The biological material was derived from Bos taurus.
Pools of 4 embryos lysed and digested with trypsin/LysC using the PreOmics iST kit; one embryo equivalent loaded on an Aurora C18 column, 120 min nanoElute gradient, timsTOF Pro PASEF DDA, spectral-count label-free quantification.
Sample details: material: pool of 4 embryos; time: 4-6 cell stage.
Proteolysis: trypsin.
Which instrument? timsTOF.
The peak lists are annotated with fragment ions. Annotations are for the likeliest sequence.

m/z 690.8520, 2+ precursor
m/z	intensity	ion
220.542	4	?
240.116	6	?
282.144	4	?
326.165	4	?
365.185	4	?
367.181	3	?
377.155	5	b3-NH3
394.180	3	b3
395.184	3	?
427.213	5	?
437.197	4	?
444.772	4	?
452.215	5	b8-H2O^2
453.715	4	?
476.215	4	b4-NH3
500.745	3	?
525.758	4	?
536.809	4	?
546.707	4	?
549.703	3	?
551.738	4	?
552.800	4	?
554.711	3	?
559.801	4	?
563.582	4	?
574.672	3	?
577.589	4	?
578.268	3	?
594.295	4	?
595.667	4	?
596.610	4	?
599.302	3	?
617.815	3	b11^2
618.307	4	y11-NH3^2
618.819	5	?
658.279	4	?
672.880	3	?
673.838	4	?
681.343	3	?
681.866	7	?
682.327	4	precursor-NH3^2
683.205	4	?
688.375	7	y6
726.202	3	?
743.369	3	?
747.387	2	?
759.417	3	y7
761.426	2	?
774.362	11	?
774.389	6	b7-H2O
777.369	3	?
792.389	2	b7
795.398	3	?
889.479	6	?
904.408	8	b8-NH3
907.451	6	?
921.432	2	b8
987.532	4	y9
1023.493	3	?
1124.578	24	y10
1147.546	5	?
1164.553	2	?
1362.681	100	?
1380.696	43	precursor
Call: QQHVEAVELEAK
Estimated confidence: firm
Elemental formula: C59H97N17O21 | Calculated mass: 1379.7045 Da | Precursor error: -10.9 ppm | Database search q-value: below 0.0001 | Taxon: Bos taurus | Neutral mass: 1379.689 Da